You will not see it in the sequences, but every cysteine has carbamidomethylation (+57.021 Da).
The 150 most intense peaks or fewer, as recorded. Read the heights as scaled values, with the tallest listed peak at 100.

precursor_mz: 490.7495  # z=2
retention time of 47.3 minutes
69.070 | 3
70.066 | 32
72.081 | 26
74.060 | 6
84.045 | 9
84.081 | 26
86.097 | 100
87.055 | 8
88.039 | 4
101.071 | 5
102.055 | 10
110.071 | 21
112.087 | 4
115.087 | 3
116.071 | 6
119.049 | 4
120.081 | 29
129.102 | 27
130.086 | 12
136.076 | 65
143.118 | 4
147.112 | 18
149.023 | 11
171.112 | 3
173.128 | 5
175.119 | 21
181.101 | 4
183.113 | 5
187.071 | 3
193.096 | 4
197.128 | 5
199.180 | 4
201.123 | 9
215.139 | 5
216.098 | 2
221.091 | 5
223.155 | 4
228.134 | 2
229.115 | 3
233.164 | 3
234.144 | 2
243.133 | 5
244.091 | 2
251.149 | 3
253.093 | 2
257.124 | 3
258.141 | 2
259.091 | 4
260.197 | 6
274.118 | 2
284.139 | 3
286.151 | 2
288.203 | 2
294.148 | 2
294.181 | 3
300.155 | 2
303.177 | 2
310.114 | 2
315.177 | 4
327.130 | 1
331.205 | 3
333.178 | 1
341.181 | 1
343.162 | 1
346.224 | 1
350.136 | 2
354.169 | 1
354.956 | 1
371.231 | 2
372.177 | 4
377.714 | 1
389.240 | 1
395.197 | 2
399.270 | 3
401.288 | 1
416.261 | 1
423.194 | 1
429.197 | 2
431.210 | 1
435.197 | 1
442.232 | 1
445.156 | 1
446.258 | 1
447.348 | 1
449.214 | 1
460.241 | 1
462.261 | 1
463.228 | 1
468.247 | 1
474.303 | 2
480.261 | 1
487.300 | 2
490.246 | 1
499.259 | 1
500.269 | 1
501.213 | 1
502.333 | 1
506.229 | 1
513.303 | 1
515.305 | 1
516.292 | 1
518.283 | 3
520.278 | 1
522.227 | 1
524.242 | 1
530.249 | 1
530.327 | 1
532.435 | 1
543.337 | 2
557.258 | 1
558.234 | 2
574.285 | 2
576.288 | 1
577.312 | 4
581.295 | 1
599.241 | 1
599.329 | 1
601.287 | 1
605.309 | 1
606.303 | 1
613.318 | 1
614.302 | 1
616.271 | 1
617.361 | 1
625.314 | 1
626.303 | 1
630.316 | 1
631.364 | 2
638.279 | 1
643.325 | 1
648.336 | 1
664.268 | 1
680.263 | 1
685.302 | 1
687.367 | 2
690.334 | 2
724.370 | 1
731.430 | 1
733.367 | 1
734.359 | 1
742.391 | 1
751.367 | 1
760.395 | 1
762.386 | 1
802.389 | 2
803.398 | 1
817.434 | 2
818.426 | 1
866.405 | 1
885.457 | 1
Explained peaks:
y_1+ +K	147.112
y_2+ +I	260.197
y_3+ +E	389.240
y_4+ +E	518.283
y_5+ +I	631.364
y_6+ +E	760.395
y_7+ +G	817.434
b_2+ +YG	221.091
b_3+ +E	350.136
y_1-H2O+	129.102
y_1-NH3+	130.086
y_3-H2O+	371.231
y_4-H2O+	500.269
y_6-H2O+	742.391
a_2+	193.096
int(GEI)	300.155
int(EIE)	372.177
int(GEIE)	429.197
Imm-E-H2O	84.045
Imm-K-NH3	84.081
Imm-L/I	86.097
Imm-E	102.055
Imm-Y	136.076
Ranked matches:
1. YGEIEEIK (0.99)
Mods: none | Chemical formula: C44H69N9O16 | Monoisotopic mass: 979.4862 Da | Share of listed intensity explained: 46% | Bonds covered: 7 of 7 | Protein match: Transformer-2-related (G4VMJ2) | Protein positions: 141-148 | Order taken from the database: none

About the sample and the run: Source organism: Schistosoma mansoni. Conditions of this sample: material: male head; time: adult, 45 days after mouse infection; sex: male. Peptides were produced with trypsin as the protease.